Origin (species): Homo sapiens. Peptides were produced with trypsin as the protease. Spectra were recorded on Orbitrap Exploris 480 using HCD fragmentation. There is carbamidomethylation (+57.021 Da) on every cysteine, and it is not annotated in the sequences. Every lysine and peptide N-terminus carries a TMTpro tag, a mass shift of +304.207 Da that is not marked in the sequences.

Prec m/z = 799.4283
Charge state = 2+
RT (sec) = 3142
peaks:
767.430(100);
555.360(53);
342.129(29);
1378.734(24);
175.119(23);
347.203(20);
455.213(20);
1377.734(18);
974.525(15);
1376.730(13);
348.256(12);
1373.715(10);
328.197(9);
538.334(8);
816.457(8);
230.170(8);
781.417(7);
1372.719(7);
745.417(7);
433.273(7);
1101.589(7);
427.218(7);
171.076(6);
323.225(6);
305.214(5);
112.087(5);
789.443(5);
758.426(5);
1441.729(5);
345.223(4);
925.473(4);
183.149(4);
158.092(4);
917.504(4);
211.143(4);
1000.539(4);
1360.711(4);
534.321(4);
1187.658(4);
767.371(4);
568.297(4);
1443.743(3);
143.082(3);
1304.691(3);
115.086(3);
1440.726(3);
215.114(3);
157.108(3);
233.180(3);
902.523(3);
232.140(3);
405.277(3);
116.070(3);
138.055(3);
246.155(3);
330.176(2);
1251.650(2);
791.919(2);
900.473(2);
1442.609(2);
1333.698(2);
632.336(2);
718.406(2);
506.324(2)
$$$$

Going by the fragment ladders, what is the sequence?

Precursor m/z = 799.4283, charge = 2+, neutral mass = 1596.842 Da.

y fragments, read from the C-terminus, starting with one water and one proton (19.018):
y1 175.119: +156.101 = R
y2 246.155: +71.036 = A
y3 347.203: +101.048 = T
y? 632.336: +285.133 = perhaps E + R, or V + W (order unknown)
y? 745.417: +113.081 = L/I
y? 816.457: +71.040 = A
y? 917.504: +101.047 = T
Between the last y ion and the whole peptide (MH+): 680.35 = unidentified residues

b ions read from the N-terminal end; the starting point is a proton (1.007):
b1 433.273: +432.266 = Q with the terminal +304.21
b2 534.321: +101.048 = T
b? 1251.650: +717.329 = unidentified residues
Step from the last b ion to MH+ less water: 328.19 = unidentified residues

From b 534.321, y 917.504 and the neutral mass: 147.03 = M(+15.99)

From these steps alone: QTM(ox)TAL(285.133 Da)TAR. Each L may be isoleucine.

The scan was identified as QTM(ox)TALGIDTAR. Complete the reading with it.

Gap 285.133 -> GID (285.132)
The whole peptide comes to 1596.847 Da, against 1596.842 measured.

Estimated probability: 0.99
Peak labels: 767.430 [precursor-CH4SO^2+], 175.119 [y1], 347.203 [y3], 816.457 [y8], 745.417 [y7], 433.273 [b1], 1101.589 [y11-CH4SO], 305.214 [tag ion], 112.087 [immonium R-NH3], 789.443 [b5-CH4SO], 158.092 [y1-NH3], 917.504 [y9], 1000.539 [y10-CH4SO], 534.321 [b2], 1187.658 [b9-CH4SO], 157.108 [y1-H2O], 902.523 [b6-CH4SO], 405.277 [a1], 246.155 [y2], 330.176 [y3-NH3], 1251.650 [b9], 900.473 [y9-NH3], 632.336 [y6], 718.406 [b4-CH4SO], 506.324 [a2]